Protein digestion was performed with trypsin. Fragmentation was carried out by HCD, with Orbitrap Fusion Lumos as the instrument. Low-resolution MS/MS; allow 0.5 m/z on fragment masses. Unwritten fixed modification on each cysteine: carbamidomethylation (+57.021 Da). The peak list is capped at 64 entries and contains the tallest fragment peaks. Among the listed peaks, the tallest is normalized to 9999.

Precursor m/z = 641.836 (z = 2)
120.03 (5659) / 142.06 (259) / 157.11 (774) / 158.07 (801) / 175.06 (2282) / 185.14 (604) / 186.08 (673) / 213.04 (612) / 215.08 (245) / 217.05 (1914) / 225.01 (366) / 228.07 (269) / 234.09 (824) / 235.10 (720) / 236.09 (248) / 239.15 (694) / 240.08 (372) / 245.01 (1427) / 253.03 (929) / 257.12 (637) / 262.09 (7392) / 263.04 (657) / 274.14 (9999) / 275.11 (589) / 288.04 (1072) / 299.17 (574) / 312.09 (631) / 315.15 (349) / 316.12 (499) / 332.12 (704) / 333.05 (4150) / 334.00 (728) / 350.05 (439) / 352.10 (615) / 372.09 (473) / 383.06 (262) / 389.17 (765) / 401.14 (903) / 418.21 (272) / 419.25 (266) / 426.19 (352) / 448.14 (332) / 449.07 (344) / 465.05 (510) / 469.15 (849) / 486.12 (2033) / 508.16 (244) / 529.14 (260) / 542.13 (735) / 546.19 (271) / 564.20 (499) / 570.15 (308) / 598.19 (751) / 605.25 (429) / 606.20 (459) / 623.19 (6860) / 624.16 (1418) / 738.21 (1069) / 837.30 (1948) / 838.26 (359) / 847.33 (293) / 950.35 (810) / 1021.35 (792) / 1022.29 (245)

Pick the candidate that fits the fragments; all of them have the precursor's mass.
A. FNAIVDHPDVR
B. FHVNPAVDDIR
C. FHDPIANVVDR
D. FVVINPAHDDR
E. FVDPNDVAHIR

A, which is FNAIVDHPDVR. b and y ions that find a matching peak: 14 for A, 4 for B, 3 for C, 3 for D and 2 for E.

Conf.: confident
Explained peaks: {"158.07": "y1-NH3", "175.06": "y1", "234.09": "a2", "245.01": "b2-NH3", "257.12": "y2-NH3", "262.09": "b2", "274.14": "y2", "312.09": "y5^2", "315.15": "b3-H2O", "316.12": "b3-NH3", "333.05": "b3", "372.09": "y3-NH3", "389.17": "y3", "418.21": "a4", "469.15": "y4-NH3", "486.12": "y4", "605.25": "y5-H2O", "606.20": "y5-NH3", "623.19": "y5", "624.16": "y5 iso1", "738.21": "y6", "837.30": "y7", "838.26": "y7 iso1", "950.35": "y8", "1021.35": "y9", "1022.29": "y9 iso1"}